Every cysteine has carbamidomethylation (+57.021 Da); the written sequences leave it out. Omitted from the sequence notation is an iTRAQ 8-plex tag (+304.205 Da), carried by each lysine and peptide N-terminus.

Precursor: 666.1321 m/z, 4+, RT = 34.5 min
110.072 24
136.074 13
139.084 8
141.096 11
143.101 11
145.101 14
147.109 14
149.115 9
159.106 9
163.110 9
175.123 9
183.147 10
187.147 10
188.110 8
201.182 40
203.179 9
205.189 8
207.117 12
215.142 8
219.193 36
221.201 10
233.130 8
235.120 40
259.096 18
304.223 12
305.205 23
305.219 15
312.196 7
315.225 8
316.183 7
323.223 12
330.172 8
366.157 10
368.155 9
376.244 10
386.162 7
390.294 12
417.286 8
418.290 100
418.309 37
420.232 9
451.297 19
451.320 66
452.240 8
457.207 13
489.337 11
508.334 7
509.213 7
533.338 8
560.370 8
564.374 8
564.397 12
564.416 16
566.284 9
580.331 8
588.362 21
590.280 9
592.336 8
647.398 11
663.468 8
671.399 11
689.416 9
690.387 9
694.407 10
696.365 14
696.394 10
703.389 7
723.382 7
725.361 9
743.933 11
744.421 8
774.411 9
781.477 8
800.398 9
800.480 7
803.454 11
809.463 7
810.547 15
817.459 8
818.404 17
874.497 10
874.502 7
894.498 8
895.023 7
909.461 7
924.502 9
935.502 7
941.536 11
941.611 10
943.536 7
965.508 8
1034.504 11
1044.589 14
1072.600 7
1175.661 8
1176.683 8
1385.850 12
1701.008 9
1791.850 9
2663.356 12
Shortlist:
1. IPSSNASTITPLPHMFVIK	near certain, 99%
Modified residues: only the fixed ones | Theoretical neutral mass: 2660.5185 Da | Precursor error: -7.2 ppm | Matched intensity: 26% | Precursor neutral mass: 2660.499 Da
Matched peaks:
* 110.07 = imm. H
* 366.16 = internal-PHM
* 418.29 = b1
* 451.32 = y1
* 457.21 = internal-PSSNA
* 564.40 = y2
* 663.47 = y3
* 671.40 = b4-H2O
* 689.42 = b4
* 743.93 = y10++
* 800.48 = y11++
* 803.45 = b5
* 810.55 = y4
* 874.50 = b6
* 1175.66 = b9
* 1385.85 = y9
* 1701.01 = y12

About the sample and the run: In terms of species, the sample is from Arachis hypogaea. Sample conditions: run type: fraction series; material: shell; extract: high-pH reversed-phase peptide fraction; itraq channels: mixed treatment conditions. enzyme=trypsin. Spectrometer: TripleTOF 5600.